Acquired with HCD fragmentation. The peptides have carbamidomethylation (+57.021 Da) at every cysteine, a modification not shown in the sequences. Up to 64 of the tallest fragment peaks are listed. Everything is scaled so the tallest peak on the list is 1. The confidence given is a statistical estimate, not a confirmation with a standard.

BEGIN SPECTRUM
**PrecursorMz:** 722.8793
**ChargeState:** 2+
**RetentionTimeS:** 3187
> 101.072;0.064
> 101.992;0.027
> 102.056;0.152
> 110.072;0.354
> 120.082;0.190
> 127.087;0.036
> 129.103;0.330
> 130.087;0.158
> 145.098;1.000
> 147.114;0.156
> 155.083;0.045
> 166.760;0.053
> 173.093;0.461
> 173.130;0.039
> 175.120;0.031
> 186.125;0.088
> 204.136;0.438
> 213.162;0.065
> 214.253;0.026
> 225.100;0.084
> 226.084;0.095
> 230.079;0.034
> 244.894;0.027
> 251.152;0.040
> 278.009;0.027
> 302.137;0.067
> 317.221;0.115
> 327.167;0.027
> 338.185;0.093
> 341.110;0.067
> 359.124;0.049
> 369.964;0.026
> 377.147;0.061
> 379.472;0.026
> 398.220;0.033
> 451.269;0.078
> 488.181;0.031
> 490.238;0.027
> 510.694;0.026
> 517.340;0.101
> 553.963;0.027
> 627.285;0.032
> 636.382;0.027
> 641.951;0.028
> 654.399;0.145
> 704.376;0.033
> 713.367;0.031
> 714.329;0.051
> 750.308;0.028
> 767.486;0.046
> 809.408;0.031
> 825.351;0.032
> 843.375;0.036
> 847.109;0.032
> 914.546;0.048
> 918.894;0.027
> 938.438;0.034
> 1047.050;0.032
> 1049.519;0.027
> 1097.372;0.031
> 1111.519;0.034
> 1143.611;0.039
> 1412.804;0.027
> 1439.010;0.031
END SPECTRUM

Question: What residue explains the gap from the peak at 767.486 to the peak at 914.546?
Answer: A residue mass of 147.068, that of phenylalanine (F), matches the observed gap of 147.060.

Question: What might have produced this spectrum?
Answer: TAENDFLHSLLGK, secure, 99%

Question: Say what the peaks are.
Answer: 147.114 y_1, 204.136 y_2, 317.221 y_3, 517.340 y_5, 654.399 y_6, 767.486 y_7, 914.546 y_8, 173.093 b_2, 302.137 b_3, 129.103 y_1-H2O, 130.087 y_1-NH3, 186.125 y_2-H2O, 636.382 y_6-H2O, 155.083 b_2-H2O, 1111.519 b_10-NH3, 145.098 a_2, 225.100 internal HS, 230.079 internal ND, 251.152 internal LH, 338.185 internal LHS, 341.110 internal END-H2O, 359.124 internal END, 377.147 internal NDF, 398.220 internal FLH, 451.269 internal LHSL, 102.056 immonium E, 110.072 immonium H, 120.082 immonium F